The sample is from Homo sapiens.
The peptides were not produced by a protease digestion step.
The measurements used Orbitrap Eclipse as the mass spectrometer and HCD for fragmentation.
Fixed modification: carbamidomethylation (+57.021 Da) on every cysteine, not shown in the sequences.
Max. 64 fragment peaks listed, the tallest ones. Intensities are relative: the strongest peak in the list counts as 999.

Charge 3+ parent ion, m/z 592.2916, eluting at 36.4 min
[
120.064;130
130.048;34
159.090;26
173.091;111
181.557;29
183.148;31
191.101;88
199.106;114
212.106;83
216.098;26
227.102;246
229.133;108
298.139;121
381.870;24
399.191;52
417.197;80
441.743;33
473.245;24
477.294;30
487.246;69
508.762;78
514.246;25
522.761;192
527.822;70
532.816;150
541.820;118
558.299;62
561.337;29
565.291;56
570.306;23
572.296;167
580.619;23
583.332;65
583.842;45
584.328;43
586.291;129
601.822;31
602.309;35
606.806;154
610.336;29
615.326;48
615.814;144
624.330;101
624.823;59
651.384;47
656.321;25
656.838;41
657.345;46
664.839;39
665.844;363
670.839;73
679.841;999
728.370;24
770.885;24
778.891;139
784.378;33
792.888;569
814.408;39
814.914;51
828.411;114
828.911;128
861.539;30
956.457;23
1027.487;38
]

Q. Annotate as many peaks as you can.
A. y1 120.064; immonium W 159.090; y2-H2O 173.091; y2 191.101; internal PE-CO 199.106; internal SQ 216.098; internal PE 227.102; internal PEA 298.139; y4-H2O 399.191; y4 417.197; b7(2+) 487.246; b8-NH3(2+) 514.246; b8(2+) 522.761; b9(2+) 572.296; parent-H2O(3+) 586.291; b10-H2O(2+) 606.806; b5-NH3 610.336; b10(2+) 615.814; b11-H2O(2+) 670.839; b11(2+) 679.841; b12(2+) 728.370; y8-H2O 784.378; b13(2+) 792.888; b14(2+) 828.411; b14(2+) iso1 828.911; b7-NH3 956.457; b8-NH3 1027.487

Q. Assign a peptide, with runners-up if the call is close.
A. RRSVQWCAVSQPEAT (prob. 99%)

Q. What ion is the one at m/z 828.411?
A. Peak m/z 828.411 -> b14(2+): the first 14 residues (RRSVQWCAVSQPEA), charge 2+.